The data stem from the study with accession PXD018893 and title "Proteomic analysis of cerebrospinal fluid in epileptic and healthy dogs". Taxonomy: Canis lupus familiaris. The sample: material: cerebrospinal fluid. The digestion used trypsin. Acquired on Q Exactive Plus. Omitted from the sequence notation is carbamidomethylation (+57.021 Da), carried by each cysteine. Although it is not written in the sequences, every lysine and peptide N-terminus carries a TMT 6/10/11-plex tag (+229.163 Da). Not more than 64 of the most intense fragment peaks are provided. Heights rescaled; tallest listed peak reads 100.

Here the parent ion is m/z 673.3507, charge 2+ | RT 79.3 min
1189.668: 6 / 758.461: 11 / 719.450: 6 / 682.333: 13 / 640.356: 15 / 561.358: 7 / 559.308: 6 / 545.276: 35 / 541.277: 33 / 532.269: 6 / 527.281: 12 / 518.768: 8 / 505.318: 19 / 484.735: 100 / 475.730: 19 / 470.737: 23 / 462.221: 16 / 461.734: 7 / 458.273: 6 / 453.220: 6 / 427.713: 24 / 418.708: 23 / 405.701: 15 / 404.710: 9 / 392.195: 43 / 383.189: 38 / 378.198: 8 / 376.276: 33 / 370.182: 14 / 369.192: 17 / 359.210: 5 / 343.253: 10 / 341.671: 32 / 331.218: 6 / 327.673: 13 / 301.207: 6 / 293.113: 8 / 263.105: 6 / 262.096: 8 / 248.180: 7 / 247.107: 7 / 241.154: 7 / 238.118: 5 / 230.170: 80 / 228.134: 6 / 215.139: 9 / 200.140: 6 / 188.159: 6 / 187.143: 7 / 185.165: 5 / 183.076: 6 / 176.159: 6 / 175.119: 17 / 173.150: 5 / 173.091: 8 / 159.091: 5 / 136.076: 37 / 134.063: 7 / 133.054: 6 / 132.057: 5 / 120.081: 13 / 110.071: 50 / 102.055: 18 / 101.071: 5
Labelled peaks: 359.210 b1 +E | 545.276 b3 +AD | 682.333 b4 +H | 392.195 b5++ +T | 427.713 b6++ +A | 484.735 b7++ +N | 541.277 b8++ +L | 383.189 b5-H2O++ | 418.708 b6-H2O++ | 475.730 b7-H2O++ | 532.269 b8-H2O++ | 331.218 a1 | 173.091 int. TA | 200.140 int. NL-CO | 228.134 int. NL | 102.055 immonium E | 110.071 immonium H | 120.081 immonium F | 230.170 cleaved tag
Top hit: EADHTANLVF, 0.98
Modified residues: only the fixed ones
Elemental formula: C57[13C]4H93N14[15N]O19
Monoisotopic mass: 1344.6877 Da
Precursor mass error: -0.6 ppm
Intensity explained: 52%
Cleavages seen: 7 of 9
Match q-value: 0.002
Protein match: Alpha-2-macroglobulin (A2M, A0A8C0PDB0)
Residues: 443-452